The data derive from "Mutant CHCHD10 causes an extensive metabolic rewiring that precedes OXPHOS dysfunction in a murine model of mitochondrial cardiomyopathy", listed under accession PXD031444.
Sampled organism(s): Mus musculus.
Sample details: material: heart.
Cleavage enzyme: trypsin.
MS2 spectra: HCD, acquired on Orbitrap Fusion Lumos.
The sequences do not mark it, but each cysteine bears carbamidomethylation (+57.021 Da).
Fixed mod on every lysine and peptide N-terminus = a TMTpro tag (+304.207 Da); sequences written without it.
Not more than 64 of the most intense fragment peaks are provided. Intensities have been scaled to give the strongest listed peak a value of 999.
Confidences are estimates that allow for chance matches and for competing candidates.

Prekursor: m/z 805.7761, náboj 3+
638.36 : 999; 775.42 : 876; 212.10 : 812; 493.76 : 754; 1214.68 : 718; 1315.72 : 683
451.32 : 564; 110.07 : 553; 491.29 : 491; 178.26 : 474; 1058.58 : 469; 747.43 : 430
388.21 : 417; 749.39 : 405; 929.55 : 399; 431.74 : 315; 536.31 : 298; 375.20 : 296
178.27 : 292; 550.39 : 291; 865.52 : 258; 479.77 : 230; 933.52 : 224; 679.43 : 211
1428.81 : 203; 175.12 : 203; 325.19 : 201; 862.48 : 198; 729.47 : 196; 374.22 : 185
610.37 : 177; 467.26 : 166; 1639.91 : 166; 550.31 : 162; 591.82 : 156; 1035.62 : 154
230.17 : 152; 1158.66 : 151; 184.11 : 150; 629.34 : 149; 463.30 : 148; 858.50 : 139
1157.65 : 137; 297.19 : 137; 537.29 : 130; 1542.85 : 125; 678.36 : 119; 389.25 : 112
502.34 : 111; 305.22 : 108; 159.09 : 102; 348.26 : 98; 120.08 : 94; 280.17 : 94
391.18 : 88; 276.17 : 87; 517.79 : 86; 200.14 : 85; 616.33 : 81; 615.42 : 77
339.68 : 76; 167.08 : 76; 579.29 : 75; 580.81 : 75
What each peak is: y1 at 451.32 | b5 at 749.39 | y2 at 550.39 | y4 at 865.52 | b7 at 933.52 | y3 at 679.43 | b6 at 862.48 | y6 at 1035.62 | b4 at 678.36 | whole tag at 305.22 | Imm-W at 159.09 | b3 at 579.29
Best hit: GGCVALATGSAMGLWEVK (near certain)
Calculated mass: 2414.2947 Da | Error: +4.9 ppm | Backbone bonds with an ion: 10 of 17 | Protein match: C-type mannose receptor 2 (Mrc2, Q64449) | Residues whose order the peaks leave open: G1-C3, T8-M12, G13-L14
Probable second peptide in the scan: WFHPNITGVEAENLLLTR (3+), giving y1 at 175.12 | y2 at 276.17 | y3 at 389.25 | y4 at 502.34 | y5 at 615.42 | b2 at 638.36 | y6 at 729.47 | b3 at 775.42 | y7 at 858.50 | y8 at 929.55 | y9 at 1058.58 | y10 at 1157.65 | y11 at 1214.68 | y12 at 1315.72 | y13 at 1428.81 | y14 at 1542.85 | y15 at 1639.91